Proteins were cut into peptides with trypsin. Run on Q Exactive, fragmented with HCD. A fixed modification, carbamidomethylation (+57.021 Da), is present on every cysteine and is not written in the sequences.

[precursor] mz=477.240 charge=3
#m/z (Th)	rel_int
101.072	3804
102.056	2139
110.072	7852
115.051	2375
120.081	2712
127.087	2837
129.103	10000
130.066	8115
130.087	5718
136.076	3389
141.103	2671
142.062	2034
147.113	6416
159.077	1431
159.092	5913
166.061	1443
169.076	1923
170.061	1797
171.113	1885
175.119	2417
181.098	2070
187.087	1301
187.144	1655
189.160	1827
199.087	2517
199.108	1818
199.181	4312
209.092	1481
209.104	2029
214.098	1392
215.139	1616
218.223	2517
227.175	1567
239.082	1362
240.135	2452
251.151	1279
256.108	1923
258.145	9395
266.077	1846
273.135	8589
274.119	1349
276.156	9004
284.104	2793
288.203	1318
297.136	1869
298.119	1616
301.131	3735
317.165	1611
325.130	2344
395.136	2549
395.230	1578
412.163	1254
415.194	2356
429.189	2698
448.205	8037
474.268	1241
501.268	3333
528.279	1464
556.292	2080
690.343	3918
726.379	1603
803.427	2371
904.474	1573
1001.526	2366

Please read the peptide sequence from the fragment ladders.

Precursor (3+) at m/z 477.240: neutral mass 1428.698 Da.

From the C-terminus, the y series, with water plus one proton (19.018) as its origin:
y1 147.113: +128.095 = K
y2 276.156: +129.043 = E
y4 448.205: +172.049 = perhaps D + G (order unknown)
y(n) 690.343: +242.138 = perhaps E + L/I, or K + N (order unknown)
y(n) 803.427: +113.084 = L/I
y(n) 904.474: +101.047 = T
y(n) 1001.526: +97.052 = P
From the final y ion to the full peptide (MH+): 428.18 = an unread stretch

b ions: N-terminus first, starting mass one proton (1.007):
b2 301.131: +300.124 = perhaps H + Y, or N + W (order unknown)
b3 429.189: +128.058 = Q

Sequence with mass gaps: [gap 300.124]QPTL[gap 242.138][gap 172.049]EK. Mass does not tell L from I, so L stands for either.

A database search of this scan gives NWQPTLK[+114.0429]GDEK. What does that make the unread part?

300.124: NW, 300.122 by calculation
242.138: K[+114.0429], 242.138 by calculation
172.049: GD, 172.048 by calculation
Peptide mass: 1428.700 Da (calculated).

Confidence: 0.98
Annotated peaks: immonium Q at 101.072; immonium E at 102.056; y1-H2O at 129.103; y1-NH3 at 130.087; y1 at 147.113; immonium W at 159.092; int(PT-CO) at 171.113; int(PT-H2O) at 181.098; int(TL-CO) at 187.144; int(PT) at 199.108; int(TL) at 215.139; y2-H2O at 258.145; a2 at 273.135; y2 at 276.156; b2-NH3 at 284.104; b2 at 301.131; b3-NH3 at 412.163; int(K[+114.0429]GD) at 415.194; b3 at 429.189; y4 at 448.205; y8 2+ at 501.268; int(LK[+114.0429]GD) at 528.279; y9-H2O 2+ at 556.292; y5 at 690.343; int(PTLK[+114.0429]GD) at 726.379; y6 at 803.427; y7 at 904.474; y8 at 1001.526